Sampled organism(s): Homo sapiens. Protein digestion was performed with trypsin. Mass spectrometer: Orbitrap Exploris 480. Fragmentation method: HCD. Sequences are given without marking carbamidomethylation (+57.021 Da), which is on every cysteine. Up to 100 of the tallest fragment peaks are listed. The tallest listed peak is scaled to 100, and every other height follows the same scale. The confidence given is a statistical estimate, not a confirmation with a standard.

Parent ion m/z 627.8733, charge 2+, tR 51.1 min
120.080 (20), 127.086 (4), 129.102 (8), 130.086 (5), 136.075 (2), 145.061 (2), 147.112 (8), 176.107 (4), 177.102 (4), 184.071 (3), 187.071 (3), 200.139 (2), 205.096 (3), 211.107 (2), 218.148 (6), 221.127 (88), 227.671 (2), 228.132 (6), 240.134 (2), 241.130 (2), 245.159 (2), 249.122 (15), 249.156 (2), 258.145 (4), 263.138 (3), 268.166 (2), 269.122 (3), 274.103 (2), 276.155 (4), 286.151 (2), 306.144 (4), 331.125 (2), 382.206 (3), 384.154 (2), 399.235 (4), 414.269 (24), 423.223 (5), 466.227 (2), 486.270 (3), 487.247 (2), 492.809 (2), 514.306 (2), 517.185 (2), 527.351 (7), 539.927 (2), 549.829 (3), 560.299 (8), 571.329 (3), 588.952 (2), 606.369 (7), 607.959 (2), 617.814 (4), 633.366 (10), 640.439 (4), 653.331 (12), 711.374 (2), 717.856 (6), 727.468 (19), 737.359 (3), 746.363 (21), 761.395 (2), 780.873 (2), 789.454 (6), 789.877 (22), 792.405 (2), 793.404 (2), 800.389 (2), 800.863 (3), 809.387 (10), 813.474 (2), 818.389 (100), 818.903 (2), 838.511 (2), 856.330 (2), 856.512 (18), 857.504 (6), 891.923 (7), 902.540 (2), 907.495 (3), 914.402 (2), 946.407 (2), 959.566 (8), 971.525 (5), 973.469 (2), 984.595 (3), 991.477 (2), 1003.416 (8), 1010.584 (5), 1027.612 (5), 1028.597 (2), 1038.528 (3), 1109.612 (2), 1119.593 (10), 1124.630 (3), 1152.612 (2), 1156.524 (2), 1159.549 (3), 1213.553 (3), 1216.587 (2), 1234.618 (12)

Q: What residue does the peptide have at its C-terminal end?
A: K (lysine).

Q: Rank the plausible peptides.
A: INK(carb)ESLLPVAK
How sure: very likely, 90%

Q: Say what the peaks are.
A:
- 414.269: y4
- 727.468: y7
- 856.512: y8
- 147.112: y1
- 129.102: y1-H2O
- 527.351: y5
- 218.148: y2
- 228.132: b2
- 130.086: y1-NH3
- 1010.584: y9-NH3
- 1027.612: y9
- 399.235: b3
- 640.439: y6
- 571.329: y10^2+
- 382.206: b3-NH3
- 1124.630: y10-NH3
- 711.374: b6-NH3
- 838.511: y8-H2O
- 200.139: a2
- 514.306: y9^2+
- 211.107: b2-NH3

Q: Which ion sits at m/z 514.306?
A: The peak at m/z 514.306 is assigned to y9^2+, which represents the last 9 residues (KESLLPVAK), charge 2+.

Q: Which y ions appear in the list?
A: y1, y2, y4, y5, y6, y7, y8, y9 and y10.

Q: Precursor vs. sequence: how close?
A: The calculated m/z is 627.8744, so the error is -1.8 ppm.

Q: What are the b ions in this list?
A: b2 and b3.